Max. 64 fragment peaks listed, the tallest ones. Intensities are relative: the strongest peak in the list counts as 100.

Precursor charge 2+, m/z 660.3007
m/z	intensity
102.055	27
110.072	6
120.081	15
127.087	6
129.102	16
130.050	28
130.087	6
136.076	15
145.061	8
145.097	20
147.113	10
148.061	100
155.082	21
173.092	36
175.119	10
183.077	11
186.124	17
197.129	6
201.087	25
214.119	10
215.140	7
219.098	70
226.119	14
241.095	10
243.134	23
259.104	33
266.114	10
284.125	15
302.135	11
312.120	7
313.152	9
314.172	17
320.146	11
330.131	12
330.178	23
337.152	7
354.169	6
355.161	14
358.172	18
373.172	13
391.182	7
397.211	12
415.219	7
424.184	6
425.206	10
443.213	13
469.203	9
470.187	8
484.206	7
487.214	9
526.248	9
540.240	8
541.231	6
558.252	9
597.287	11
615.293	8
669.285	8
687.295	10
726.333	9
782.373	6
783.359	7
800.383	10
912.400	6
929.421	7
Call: GSNVEAELEATAE (0.99)
Error: -1.5 ppm
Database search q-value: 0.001
Explained peaks:
102.055	27	E immonium
110.072	6	?
120.081	15	?
127.087	6	?
129.102	16	?
130.050	28	y1-H2O
130.087	6	?
136.076	15	?
145.061	8	b2
145.097	20	internal AT-CO
147.113	10	?
148.061	100	y1
155.082	21	internal AT-H2O
173.092	36	internal AT
175.119	10	?
183.077	11	?
186.124	17	internal NV-CO
197.129	6	?
201.087	25	y2-H2O
214.119	10	internal NV
215.140	7	internal EL-CO
219.098	70	y2
226.119	14	?
241.095	10	b3-H2O
243.134	23	internal EL
259.104	33	b3
266.114	10	?
284.125	15	?
302.135	11	y3-H2O
312.120	7	internal EAE-H2O
313.152	9	?
314.172	17	internal AEL
320.146	11	y3
330.131	12	internal EAE
330.178	23	a4
337.152	7	?
354.169	6	?
355.161	14	?
358.172	18	b4
373.172	13	y4-H2O
391.182	7	y4
397.211	12	?
415.219	7	internal LEAT
424.184	6	?
425.206	10	?
443.213	13	internal EAEL
469.203	9	b5-H2O
470.187	8	b5-NH3
484.206	7	?
487.214	9	b5
526.248	9	?
540.240	8	b6-H2O
541.231	6	b6-NH3
558.252	9	b6
597.287	11	?
615.293	8	y6-H2O
669.285	8	b7-H2O
687.295	10	b7
726.333	9	?
782.373	6	b8-H2O
783.359	7	b8-NH3
800.383	10	b8
912.400	6	b9-NH3
929.421	7	b9

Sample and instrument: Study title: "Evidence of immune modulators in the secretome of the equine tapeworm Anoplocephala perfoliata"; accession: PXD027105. The sample: organism: Anoplocephala perfoliata; material: excretory-secretory products (culture supernatant of adult worms); medium: supplemented DMEM; time: 5 h in vitro maintenance. The protease used was trypsin. Acquired on Q Exactive HF.